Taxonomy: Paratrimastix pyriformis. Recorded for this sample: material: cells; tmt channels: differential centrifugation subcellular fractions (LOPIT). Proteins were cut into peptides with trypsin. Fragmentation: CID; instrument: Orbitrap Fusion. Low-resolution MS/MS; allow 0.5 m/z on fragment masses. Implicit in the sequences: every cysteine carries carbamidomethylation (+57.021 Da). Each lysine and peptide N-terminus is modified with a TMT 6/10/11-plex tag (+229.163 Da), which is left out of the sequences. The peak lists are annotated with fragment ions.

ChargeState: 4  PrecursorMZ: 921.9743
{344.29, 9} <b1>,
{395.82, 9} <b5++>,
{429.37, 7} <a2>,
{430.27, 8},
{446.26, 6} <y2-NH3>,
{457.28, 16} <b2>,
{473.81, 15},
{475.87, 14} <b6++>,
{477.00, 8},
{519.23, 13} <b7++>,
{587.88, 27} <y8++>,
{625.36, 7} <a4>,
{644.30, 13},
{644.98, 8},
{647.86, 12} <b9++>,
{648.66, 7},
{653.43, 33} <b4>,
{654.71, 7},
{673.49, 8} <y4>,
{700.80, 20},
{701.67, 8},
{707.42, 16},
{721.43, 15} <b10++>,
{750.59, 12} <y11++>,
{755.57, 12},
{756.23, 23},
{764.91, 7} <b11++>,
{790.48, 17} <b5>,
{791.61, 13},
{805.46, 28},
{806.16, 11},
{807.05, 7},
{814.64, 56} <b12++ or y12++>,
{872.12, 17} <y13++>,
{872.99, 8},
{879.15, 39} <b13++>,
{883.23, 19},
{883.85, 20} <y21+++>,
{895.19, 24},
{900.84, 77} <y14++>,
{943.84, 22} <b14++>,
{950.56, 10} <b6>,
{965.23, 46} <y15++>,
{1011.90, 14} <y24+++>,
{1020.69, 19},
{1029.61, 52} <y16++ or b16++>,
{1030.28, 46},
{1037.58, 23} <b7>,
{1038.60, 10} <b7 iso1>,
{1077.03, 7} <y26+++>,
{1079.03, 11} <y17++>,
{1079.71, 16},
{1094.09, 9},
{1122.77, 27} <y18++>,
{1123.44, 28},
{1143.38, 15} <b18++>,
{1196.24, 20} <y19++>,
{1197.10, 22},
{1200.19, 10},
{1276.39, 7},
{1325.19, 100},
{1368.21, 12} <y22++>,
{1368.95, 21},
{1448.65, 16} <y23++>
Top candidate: NIPVHCSPCFSVEEGDQVIIGQCRPLSK (99%)
Molecular formula: C153[13C]8H260N42[15N]2O48S3
Precursor error: +1.4 ppm
Intensity explained: 57%
Backbone bonds with an ion: 16 of 27
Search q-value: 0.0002
Source protein: 40S ribosomal protein S11 (PAPYR_2802, A0ABQ8UUB4)
Measured neutral mass: 3683.868 Da